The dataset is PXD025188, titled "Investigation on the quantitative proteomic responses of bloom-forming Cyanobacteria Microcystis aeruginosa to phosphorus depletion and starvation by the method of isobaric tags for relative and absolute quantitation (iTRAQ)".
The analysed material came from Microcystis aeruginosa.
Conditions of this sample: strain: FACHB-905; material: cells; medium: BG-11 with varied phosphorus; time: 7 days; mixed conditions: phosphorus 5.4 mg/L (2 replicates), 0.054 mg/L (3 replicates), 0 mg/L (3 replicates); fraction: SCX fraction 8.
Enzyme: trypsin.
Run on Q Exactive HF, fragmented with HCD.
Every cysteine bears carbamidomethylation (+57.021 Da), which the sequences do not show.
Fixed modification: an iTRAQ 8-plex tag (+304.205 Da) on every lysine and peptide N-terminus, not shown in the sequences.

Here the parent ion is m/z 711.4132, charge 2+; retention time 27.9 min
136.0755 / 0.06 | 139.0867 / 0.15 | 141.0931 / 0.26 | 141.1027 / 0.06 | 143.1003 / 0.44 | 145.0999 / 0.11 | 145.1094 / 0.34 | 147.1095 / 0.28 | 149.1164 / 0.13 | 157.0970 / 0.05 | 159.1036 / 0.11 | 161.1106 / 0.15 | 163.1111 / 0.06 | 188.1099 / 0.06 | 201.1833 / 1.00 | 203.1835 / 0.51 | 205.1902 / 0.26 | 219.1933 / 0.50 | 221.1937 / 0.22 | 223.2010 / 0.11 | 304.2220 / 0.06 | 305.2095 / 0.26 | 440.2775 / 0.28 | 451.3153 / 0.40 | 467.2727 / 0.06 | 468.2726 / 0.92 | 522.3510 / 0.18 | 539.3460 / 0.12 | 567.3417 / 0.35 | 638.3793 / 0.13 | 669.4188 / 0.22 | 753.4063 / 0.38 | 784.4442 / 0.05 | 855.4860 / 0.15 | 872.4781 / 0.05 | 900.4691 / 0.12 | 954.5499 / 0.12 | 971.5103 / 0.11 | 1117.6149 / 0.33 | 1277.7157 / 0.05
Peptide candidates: {"YVADFAK": "secure"}
Mods: only the fixed ones
Formula: C53[13C]14H104N14[15N]2O17
Precursor error: -4.0 ppm
Matched intensity: 42%
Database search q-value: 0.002
Protein's organism: Microcystis aeruginosa
Neutral mass: 1420.812 Da
Stretches of unproven order: none
Ions assigned: 136.0755 Y immonium, 305.2095 tag ion, 440.2775 a1, 451.3153 y1, 468.2726 b1, 522.3510 y2, 539.3460 a2, 567.3417 b2, 638.3793 b3, 669.4188 y3, 753.4063 b4, 784.4442 y4, 855.4860 y5, 872.4781 a5, 900.4691 b5, 954.5499 y6, 971.5103 b6